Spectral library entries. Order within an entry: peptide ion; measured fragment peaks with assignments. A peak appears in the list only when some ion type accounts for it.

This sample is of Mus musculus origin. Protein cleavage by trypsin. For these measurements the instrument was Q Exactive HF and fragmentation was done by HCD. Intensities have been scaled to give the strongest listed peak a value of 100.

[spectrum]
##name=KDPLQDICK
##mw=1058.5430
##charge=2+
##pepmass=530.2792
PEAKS
101.071 = 8 = Q immonium
129.102 = 100 = y1-H2O
130.086 = 21 = y1-NH3
147.113 = 32 = y1
226.119 = 31 = b2-H2O
227.102 = 12 = b2-NH3
244.129 = 21 = b2
250.121 = 15 = y2
339.204 = 9 = internal PLQ
363.205 = 8 = y3
408.718 = 20 = y7^2+
454.228 = 24 = internal DPLQ
478.233 = 9 = y4
521.767 = 9 = p-NH3^2+
567.316 = 10 = internal PLQDI
606.292 = 14 = y5
697.350 = 9 = b6
719.376 = 9 = y6
816.427 = 78 = y7
931.454 = 18 = y8
How sure: 99%